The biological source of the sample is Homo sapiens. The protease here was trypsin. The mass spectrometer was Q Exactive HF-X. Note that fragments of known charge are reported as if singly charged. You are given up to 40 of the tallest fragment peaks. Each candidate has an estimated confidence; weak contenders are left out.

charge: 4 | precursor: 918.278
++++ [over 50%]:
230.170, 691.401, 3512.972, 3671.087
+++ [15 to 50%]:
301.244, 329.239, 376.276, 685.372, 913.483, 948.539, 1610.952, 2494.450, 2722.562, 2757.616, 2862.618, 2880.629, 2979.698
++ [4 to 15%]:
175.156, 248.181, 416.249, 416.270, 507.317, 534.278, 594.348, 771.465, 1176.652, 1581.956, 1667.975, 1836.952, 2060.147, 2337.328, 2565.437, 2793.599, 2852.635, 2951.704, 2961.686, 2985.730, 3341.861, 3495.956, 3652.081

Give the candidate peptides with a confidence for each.
1) (tmt)-VSGPDLDLNLK(tmt)GPSLK(tmt)GDLDASVPSMK(tmt)	secure

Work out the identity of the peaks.
m/z 230.170: intact tag
m/z 691.401: y4
m/z 2494.450: b18
m/z 2722.562: b20
m/z 376.276: y1
m/z 2880.629: b22
m/z 329.239: b1
m/z 2757.616: y20
m/z 1610.952: b11
m/z 685.372: b5
m/z 301.244: a1
m/z 948.539: y7
m/z 913.483: b7
m/z 2862.618: b22-H2O
m/z 2979.698: b23
m/z 2060.147: y16
m/z 3341.861: y26
m/z 416.270: b2
m/z 2852.635: a22
m/z 2793.599: b21
m/z 2951.704: a23
m/z 594.348: y3
m/z 1176.652: y9
m/z 2961.686: b23-H2O
m/z 507.317: y2
m/z 2985.730: y22
m/z 1667.975: b12

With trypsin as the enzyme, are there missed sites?
Missed sites: 2, after K11 and K16.

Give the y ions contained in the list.
y1, y2, y3, y4, y7, y9, y16, y20, y22 and y26.

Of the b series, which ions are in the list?
b1, b2, b5, b7, b11, b12, b18, b20, b21, b22 and b23.